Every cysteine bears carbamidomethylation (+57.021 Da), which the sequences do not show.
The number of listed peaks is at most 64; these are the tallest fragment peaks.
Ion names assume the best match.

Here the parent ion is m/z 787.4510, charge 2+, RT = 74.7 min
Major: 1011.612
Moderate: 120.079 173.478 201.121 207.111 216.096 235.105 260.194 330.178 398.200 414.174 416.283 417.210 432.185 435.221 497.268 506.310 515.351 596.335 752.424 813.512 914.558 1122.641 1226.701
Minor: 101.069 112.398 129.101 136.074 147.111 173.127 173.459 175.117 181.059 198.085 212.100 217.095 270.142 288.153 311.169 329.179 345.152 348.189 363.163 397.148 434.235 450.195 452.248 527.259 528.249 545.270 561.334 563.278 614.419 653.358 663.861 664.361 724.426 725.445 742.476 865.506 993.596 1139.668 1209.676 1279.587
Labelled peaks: 101.069 immonium Q, 120.079 immonium F, 129.101 y1-H2O, 147.111 y1, 173.127 internal SI-CO, 198.085 internal SQ-H2O, 201.121 internal SI, 207.111 a2, 216.096 internal SQ, 217.095 b2-H2O, 235.105 b2, 260.194 y2, 270.142 internal PTA, 288.153 internal SIS, 311.169 internal ISQ-H2O, 329.179 internal ISQ, 330.178 b3-H2O, 348.189 b3, 398.200 internal QPTA, 416.283 y4, 417.210 b4-H2O, 435.221 b4, 497.268 internal PTAQV, 506.310 y10^2, 515.351 y5, 545.270 b5-H2O, 561.334 y11-H2O^2, 563.278 b5, 596.335 internal PTAQVV, 614.419 y6, 725.445 y7-NH3, 742.476 y7, 813.512 y8, 914.558 y9, 993.596 y10-H2O, 1011.612 y10, 1122.641 y11-NH3, 1139.668 y11, 1209.676 y12-NH3, 1226.701 y12
Likeliest peptide: FSISQPTAQVVGVLK
Confidence: very strong
Formula: C72H120N18O21
Cleavages seen: 12 of 14
Residues whose order the peaks leave open: F1-S2, G12-V13

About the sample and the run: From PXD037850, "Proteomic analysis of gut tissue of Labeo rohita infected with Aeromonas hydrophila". Sample origin: Labeo rohita. Sample conditions: material: intestine tissue; treatment: vehicle (PBS injection); time: 48 hours post infection. The sample was digested using trypsin. The peptide ions were fragmented by HCD; the mass spectrometer was Orbitrap Fusion.